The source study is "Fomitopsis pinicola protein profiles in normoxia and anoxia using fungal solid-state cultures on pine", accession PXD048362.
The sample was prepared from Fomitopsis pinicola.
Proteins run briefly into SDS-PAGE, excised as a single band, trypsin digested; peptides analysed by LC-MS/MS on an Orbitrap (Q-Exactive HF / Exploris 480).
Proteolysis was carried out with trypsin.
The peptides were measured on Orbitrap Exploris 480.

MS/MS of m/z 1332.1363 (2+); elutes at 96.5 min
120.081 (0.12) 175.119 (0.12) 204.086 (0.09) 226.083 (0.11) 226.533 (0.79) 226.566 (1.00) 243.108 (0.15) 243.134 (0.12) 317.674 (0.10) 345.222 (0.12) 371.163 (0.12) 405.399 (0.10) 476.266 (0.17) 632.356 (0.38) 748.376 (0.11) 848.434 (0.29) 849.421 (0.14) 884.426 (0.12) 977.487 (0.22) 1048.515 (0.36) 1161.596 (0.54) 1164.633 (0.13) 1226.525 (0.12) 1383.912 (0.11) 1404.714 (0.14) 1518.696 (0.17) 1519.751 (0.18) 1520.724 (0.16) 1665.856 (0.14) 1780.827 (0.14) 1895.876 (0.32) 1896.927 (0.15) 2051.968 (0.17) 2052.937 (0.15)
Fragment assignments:
175.119 → y1
345.222 → y3
476.266 → y4
632.356 → y6
848.434 → y8
1048.515 → y10
1161.596 → y11
243.134 → b2
120.081 → immonium F
Leading candidate: IENQQGVDNFDEILAETDGVMVAR (prob. 90%)
Modifications: none
Intensity explained: 30%
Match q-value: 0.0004
Neutral mass: 2662.258 Da